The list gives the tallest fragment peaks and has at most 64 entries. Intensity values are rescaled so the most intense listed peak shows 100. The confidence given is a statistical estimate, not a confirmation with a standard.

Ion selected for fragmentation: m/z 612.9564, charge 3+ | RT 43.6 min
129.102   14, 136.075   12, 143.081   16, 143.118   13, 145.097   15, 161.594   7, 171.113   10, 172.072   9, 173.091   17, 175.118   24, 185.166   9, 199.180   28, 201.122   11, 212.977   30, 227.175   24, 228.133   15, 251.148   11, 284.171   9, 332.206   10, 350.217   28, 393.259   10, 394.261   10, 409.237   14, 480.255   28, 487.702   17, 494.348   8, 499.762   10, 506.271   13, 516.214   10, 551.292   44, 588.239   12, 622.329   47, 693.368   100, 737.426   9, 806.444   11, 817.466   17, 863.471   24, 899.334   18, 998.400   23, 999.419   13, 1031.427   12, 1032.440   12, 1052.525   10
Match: HLVC(triox)SSGGNAGIAAAYAAR
Estimated confidence: strong
PTMs: trioxidation on C4
Elemental formula: C75H121N25O27S
Monoisotopic mass: 1835.8584 Da
Bond coverage: 10 of 18
Protein's organism: Bos taurus
Observed mass: 1835.847 Da
Residues whose order the peaks leave open: H1-L2, C4-S5, S6-A10, Y16-A18
Fragment ions: 693.368 is y7, 622.329 is y6, 551.292 is y5, 480.255 is y4, 350.217 is b3, 863.471 is y9, 175.118 is y1, 487.702 is b10++, 143.081 is internal-AA, 143.118 is internal-GI-CO, 588.239 is b5, 136.075 is immonium Y, 1031.427 is b11, 806.444 is y8, 251.148 is b2, 516.214 is b11++, 171.113 is internal-GI, 332.206 is b3-H2O, 172.072 is internal-GN

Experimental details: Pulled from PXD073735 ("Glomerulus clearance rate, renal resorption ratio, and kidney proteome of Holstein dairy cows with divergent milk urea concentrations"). The sample was obtained from Bos taurus. The sample: strain: German Holstein; material: kidney cortex and medulla; medium: total mixed ration, 15% crude protein. Protease for the digest: trypsin. Instrument used: Q Exactive HF.